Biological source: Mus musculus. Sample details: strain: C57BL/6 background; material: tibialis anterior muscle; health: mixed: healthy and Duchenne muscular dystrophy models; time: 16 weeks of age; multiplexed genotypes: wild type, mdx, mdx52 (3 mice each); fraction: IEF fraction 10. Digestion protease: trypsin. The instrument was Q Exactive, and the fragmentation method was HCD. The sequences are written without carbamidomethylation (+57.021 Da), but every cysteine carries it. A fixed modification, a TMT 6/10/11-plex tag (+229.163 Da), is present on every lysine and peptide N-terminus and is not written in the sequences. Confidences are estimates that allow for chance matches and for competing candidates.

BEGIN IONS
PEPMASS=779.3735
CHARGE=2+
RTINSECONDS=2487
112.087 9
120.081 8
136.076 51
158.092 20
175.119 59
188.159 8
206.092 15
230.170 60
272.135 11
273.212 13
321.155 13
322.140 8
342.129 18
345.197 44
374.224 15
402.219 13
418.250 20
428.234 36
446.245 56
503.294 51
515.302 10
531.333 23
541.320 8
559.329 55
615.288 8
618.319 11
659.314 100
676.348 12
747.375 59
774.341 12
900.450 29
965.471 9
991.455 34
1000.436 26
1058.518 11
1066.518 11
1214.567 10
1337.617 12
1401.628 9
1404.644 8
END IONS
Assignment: M(ox)DTFAEDLTNR
ID confidence: 0.98
Lower-ranked matches: none found
Modifications: oxidation on M1
Explained intensity: 40%
Organism: Mus musculus
Observed mass: 1556.732 Da
Ion assignments:
* 175.12 = y1
* 503.29 = y4
* 618.32 = y5
* 965.47 = y8
* 1066.52 = y9
* 158.09 = y1-NH3
* 272.14 = y2-NH3
* 428.23 = b2-CH4SO
* 676.35 = b4-CH4SO
* 991.46 = b7-CH4SO
* 747.38 = parent-CH4SO++
* 112.09 = R-NH3 immonium
* 120.08 = F immonium
* 230.17 = intact tag